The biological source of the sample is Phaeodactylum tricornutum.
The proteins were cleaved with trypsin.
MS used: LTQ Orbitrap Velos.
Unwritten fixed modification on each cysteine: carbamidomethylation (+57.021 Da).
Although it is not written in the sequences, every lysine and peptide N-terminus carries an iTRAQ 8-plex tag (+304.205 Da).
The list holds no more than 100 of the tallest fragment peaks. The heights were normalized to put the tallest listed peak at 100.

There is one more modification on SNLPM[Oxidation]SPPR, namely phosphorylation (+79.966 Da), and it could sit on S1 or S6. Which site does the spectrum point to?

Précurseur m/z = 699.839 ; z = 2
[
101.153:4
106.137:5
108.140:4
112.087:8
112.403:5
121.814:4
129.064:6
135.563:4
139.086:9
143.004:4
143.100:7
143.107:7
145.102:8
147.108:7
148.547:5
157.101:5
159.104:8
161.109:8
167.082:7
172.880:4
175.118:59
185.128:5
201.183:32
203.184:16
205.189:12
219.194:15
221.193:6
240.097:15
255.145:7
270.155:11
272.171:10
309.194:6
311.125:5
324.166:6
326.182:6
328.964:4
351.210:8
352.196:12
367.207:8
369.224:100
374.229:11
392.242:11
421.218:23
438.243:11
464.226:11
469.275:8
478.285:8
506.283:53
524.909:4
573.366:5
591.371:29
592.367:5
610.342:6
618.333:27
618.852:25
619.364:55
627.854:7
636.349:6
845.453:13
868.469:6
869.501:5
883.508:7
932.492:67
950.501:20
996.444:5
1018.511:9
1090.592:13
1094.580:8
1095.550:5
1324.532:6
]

SNLPM[Oxidation]S[Phospho]PPR, with S6 as the site. The modification must be on S6, not on S1, to fit b1+ at 392.242, b2+ at 506.283 and b3+ at 619.364.

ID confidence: very strong
Peak labels: {"369.224": "y3+", "932.492": "b6-H3PO4+", "175.118": "y1+", "619.364": "b3+", "506.283": "b2+", "591.371": "a3+", "845.453": "b5-H2O+", "352.196": "y3-NH3+", "392.242": "b1+", "438.243": "y4-H3PO4+", "272.171": "y2+", "351.210": "y3-H2O+", "478.285": "a2+", "112.087": "immonium R-NH3", "255.145": "y2-NH3+"}